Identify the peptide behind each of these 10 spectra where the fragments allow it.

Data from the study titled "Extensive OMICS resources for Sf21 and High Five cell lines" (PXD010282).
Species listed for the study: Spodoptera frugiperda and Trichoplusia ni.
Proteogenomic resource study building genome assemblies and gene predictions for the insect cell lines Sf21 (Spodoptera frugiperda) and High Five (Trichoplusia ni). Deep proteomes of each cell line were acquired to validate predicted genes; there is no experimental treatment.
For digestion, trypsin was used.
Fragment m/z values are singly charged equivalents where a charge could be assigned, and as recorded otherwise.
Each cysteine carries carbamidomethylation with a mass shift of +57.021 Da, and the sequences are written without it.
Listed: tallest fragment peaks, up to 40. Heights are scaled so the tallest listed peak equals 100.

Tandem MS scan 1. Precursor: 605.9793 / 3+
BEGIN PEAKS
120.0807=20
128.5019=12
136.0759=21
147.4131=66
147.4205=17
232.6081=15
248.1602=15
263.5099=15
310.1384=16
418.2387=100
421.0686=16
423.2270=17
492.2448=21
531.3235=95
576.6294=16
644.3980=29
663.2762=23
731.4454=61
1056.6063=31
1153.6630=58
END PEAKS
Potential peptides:
1) AANN(+0.98)GAYPPDLSLIVSGR | 75%
2) AAN(+0.98)NGAYPPDLSLIVSGR | 15%
Interpreted peaks (first sequence):
BEGIN PEAKS
120.0807=20 "?"
128.5019=12 "?"
136.0759=21 "Y immonium"
147.4131=66 "?"
147.4205=17 "?"
232.6081=15 "?"
248.1602=15 "?"
263.5099=15 "?"
310.1384=16 "int PPD"
418.2387=100 "y4"
421.0686=16 "?"
423.2270=17 "int PPDL"
492.2448=21 "?"
531.3235=95 "y5"
576.6294=16 "?"
644.3980=29 "y6"
663.2762=23 "b7"
731.4454=61 "y7"
1056.6063=31 "y10"
1153.6630=58 "y11"
END PEAKS

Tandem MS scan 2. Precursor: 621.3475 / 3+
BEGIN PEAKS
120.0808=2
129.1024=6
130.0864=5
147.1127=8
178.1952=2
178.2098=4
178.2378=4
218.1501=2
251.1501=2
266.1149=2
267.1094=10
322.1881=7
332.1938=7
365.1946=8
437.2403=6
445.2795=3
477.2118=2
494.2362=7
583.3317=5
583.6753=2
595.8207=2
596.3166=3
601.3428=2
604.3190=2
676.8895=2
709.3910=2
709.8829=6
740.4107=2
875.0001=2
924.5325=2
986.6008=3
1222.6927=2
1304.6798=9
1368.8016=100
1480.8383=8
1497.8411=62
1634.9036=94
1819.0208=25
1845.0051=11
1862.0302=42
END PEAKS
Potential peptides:
1) (+43.01)-ALHEPERPFLAILGGAK | 85%
Interpreted peaks:
BEGIN PEAKS
120.0808=2 "F immonium"
129.1024=6 "y1-H2O"
130.0864=5 "y1-NH3"
147.1127=8 "y1"
178.1952=2 "?"
178.2098=4 "?"
178.2378=4 "?"
218.1501=2 "y2"
251.1501=2 "int LH"
266.1149=2 "?"
267.1094=10 "int HE"
322.1881=7 "?"
332.1938=7 "y4"
365.1946=8 "b3"
437.2403=6 "?"
445.2795=3 "y5"
477.2118=2 "?"
494.2362=7 "b4"
583.3317=5 "y16+++"
583.6753=2 "?"
595.8207=2 "?"
596.3166=3 "?"
601.3428=2 "?"
604.3190=2 "?"
676.8895=2 "?"
709.3910=2 "b12++"
709.8829=6 "?"
740.4107=2 "y14-H2O++"
875.0001=2 "?"
924.5325=2 "?"
986.6008=3 "y10"
1222.6927=2 "?"
1304.6798=9 "b11"
1368.8016=100 "y13"
1480.8383=8 "y14-NH3"
1497.8411=62 "y14"
1634.9036=94 "y15"
1819.0208=25 "?"
1845.0051=11 "?"
1862.0302=42 "p"
END PEAKS

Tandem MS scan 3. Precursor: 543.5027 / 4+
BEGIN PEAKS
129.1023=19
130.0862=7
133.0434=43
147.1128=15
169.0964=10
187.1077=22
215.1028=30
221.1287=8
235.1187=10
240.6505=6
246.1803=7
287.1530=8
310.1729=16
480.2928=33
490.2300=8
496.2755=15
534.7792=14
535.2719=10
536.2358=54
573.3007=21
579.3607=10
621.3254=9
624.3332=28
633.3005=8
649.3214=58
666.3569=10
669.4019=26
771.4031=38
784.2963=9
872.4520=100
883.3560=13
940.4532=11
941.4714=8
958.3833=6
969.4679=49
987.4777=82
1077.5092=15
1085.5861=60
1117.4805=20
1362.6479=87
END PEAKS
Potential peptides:
1) KYEDICPSTHN(+0.98)MDVPHVK | 95%
Interpreted peaks:
BEGIN PEAKS
129.1023=19 "y1-H2O"
130.0862=7 "y1-NH3"
133.0434=43 "C(cam) immonium"
147.1128=15 "y1"
169.0964=10 "?"
187.1077=22 "?"
215.1028=30 "?"
221.1287=8 "?"
235.1187=10 "?"
240.6505=6 "y4++"
246.1803=7 "y2"
287.1530=8 "?"
310.1729=16 "?"
480.2928=33 "y4"
490.2300=8 "?"
496.2755=15 "?"
534.7792=14 "?"
535.2719=10 "?"
536.2358=54 "b4"
573.3007=21 "?"
579.3607=10 "y5"
621.3254=9 "a5"
624.3332=28 "?"
633.3005=8 "y11++"
649.3214=58 "b5"
666.3569=10 "?"
669.4019=26 "?"
771.4031=38 "?"
784.2963=9 "?"
872.4520=100 "?"
883.3560=13 "?"
940.4532=11 "y8"
941.4714=8 "?"
958.3833=6 "?"
969.4679=49 "?"
987.4777=82 "?"
1077.5092=15 "y9"
1085.5861=60 "?"
1117.4805=20 "?"
1362.6479=87 "y12"
END PEAKS

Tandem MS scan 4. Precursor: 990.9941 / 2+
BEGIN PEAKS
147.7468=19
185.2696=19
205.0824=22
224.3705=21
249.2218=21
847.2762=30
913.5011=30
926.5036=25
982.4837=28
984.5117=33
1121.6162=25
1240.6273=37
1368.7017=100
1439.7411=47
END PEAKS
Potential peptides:
1) N(+0.98)GLGAGAAGAGAGAAGAGEGARPAK | 60%
Interpreted peaks:
BEGIN PEAKS
147.7468=19 "?"
185.2696=19 "?"
205.0824=22 "?"
224.3705=21 "?"
249.2218=21 "?"
847.2762=30 "?"
913.5011=30 "y10"
926.5036=25 "?"
982.4837=28 "p-NH3++"
984.5117=33 "y11"
1121.6162=25 "?"
1240.6273=37 "y15"
1368.7017=100 "y17"
1439.7411=47 "y18"
END PEAKS

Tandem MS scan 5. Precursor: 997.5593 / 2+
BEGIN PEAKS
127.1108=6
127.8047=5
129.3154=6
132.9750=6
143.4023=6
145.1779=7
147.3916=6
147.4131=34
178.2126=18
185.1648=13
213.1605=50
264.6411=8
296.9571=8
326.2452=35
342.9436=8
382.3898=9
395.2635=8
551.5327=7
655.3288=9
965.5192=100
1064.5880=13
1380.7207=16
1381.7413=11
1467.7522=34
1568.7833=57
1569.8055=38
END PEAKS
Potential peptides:
1) IVLVTSGGTTVPLEHNTVR isolated at M+1 | 90%
Interpreted peaks:
BEGIN PEAKS
127.1108=6 "?"
127.8047=5 "?"
129.3154=6 "?"
132.9750=6 "?"
143.4023=6 "?"
145.1779=7 "?"
147.3916=6 "?"
147.4131=34 "?"
178.2126=18 "?"
185.1648=13 "a2"
213.1605=50 "b2"
264.6411=8 "?"
296.9571=8 "?"
326.2452=35 "b3"
342.9436=8 "?"
382.3898=9 "?"
395.2635=8 "?"
551.5327=7 "?"
655.3288=9 "?"
965.5192=100 "y8"
1064.5880=13 "y9"
1380.7207=16 "y13"
1381.7413=11 "?"
1467.7522=34 "y14"
1568.7833=57 "?"
1569.8055=38 "?"
END PEAKS

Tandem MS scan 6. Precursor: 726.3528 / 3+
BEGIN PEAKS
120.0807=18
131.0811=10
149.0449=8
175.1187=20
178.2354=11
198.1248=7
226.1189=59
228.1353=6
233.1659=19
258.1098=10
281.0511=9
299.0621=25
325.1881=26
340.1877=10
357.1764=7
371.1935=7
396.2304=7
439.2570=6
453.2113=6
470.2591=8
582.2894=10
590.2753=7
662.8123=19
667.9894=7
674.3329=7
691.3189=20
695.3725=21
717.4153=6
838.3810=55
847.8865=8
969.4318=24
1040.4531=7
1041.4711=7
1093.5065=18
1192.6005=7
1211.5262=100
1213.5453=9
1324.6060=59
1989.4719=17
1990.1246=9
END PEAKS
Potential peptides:
1) SAPQVADAILGNAMFTHYDR | 99%
Interpreted peaks:
BEGIN PEAKS
120.0807=18 "F immonium"
131.0811=10 "a2"
149.0449=8 "?"
175.1187=20 "y1"
178.2354=11 "?"
198.1248=7 "int PQ-CO"
226.1189=59 "int PQ"
228.1353=6 "a3"
233.1659=19 "?"
258.1098=10 "int ADA"
281.0511=9 "?"
299.0621=25 "?"
325.1881=26 "int PQV"
340.1877=10 "?"
357.1764=7 "int VADA"
371.1935=7 "int ADAI"
396.2304=7 "?"
439.2570=6 "?"
453.2113=6 "y3"
470.2591=8 "?"
582.2894=10 "int PQVADA"
590.2753=7 "y4"
662.8123=19 "y11++"
667.9894=7 "?"
674.3329=7 "?"
691.3189=20 "y5"
695.3725=21 "?"
717.4153=6 "?"
838.3810=55 "y6"
847.8865=8 "y15++"
969.4318=24 "y7"
1040.4531=7 "y8"
1041.4711=7 "?"
1093.5065=18 "?"
1192.6005=7 "?"
1211.5262=100 "y10"
1213.5453=9 "?"
1324.6060=59 "y11"
1989.4719=17 "?"
1990.1246=9 "?"
END PEAKS

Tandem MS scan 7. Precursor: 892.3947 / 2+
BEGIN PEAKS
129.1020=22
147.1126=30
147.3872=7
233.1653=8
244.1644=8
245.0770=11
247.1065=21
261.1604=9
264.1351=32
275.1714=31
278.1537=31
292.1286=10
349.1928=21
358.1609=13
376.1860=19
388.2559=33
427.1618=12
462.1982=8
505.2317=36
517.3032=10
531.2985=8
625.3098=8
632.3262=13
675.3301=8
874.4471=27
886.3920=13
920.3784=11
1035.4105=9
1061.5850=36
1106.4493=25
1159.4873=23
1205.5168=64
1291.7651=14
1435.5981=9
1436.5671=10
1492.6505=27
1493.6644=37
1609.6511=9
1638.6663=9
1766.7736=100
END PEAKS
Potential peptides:
1) QYSTVVADTGDFEAMK plus a sodium ion in place of a proton (+21.982 Da), site not determined | 90%
Interpreted peaks:
BEGIN PEAKS
129.1020=22 "y1-H2O"
147.1126=30 "y1"
147.3872=7 "?"
233.1653=8 "?"
244.1644=8 "?"
245.0770=11 "?"
247.1065=21 "?"
261.1604=9 "?"
264.1351=32 "a2"
275.1714=31 "?"
278.1537=31 "y2"
292.1286=10 "b2"
349.1928=21 "y3"
358.1609=13 "?"
376.1860=19 "?"
388.2559=33 "?"
427.1618=12 "?"
462.1982=8 "b4-H2O"
505.2317=36 "?"
517.3032=10 "?"
531.2985=8 "?"
625.3098=8 "y5"
632.3262=13 "?"
675.3301=8 "?"
874.4471=27 "?"
886.3920=13 "?"
920.3784=11 "y8"
1035.4105=9 "y9"
1061.5850=36 "?"
1106.4493=25 "y10"
1159.4873=23 "b11"
1205.5168=64 "y11"
1291.7651=14 "?"
1435.5981=9 "b13"
1436.5671=10 "?"
1492.6505=27 "y14"
1493.6644=37 "y14 M+1"
1609.6511=9 "?"
1638.6663=9 "y15-NH3"
1766.7736=100 "?"
END PEAKS

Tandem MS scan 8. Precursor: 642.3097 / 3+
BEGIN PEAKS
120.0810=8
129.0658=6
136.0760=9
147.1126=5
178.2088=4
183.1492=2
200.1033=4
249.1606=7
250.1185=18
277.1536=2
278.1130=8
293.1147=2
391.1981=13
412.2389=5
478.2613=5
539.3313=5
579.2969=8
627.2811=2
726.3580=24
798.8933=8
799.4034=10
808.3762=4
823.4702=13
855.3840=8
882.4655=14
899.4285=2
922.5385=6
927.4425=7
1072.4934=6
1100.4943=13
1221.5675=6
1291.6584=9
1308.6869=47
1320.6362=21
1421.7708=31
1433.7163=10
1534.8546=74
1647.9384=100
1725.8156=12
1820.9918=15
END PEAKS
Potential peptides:
1) AGAEYIVESTGVFTTTEK with a sodium ion in place of a proton (+21.982 Da); the site is not settled | 90%
Interpreted peaks:
BEGIN PEAKS
120.0810=8 "F immonium"
129.0658=6 "b2"
136.0760=9 "Y immonium"
147.1126=5 "y1"
178.2088=4 "?"
183.1492=2 "?"
200.1033=4 "b3"
249.1606=7 "?"
250.1185=18 "?"
277.1536=2 "?"
278.1130=8 "?"
293.1147=2 "?"
391.1981=13 "?"
412.2389=5 "?"
478.2613=5 "?"
539.3313=5 "?"
579.2969=8 "y5"
627.2811=2 "?"
726.3580=24 "y6"
798.8933=8 "y14++"
799.4034=10 "?"
808.3762=4 "?"
823.4702=13 "?"
855.3840=8 "b8"
882.4655=14 "y8"
899.4285=2 "?"
922.5385=6 "?"
927.4425=7 "y17++"
1072.4934=6 "a11"
1100.4943=13 "b11"
1221.5675=6 "y11"
1291.6584=9 "?"
1308.6869=47 "?"
1320.6362=21 "y12"
1421.7708=31 "?"
1433.7163=10 "y13"
1534.8546=74 "?"
1647.9384=100 "?"
1725.8156=12 "y15"
1820.9918=15 "?"
END PEAKS

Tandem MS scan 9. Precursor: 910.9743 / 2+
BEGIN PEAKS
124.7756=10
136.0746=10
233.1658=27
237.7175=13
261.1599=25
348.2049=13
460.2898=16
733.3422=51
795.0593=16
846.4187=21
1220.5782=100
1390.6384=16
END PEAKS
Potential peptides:
1) IFIGGLPNYLN(+0.98)EDQVK | 70%
2) IFIGGLPNYLNEDQ(+0.98)VK | 10%
Interpreted peaks (first sequence):
BEGIN PEAKS
124.7756=10 "?"
136.0746=10 "Y immonium"
233.1658=27 "a2"
237.7175=13 "?"
261.1599=25 "b2"
348.2049=13 "?"
460.2898=16 "?"
733.3422=51 "y6"
795.0593=16 "?"
846.4187=21 "y7"
1220.5782=100 "y10"
1390.6384=16 "?"
END PEAKS

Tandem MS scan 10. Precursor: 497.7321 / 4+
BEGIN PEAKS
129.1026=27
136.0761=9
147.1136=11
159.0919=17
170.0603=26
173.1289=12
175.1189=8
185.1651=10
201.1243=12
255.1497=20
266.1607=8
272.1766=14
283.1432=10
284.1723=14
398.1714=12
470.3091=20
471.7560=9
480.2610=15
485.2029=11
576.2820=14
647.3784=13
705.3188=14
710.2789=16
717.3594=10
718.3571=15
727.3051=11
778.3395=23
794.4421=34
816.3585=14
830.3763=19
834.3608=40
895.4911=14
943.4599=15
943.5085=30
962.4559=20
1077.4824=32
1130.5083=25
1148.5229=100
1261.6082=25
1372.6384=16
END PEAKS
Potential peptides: none found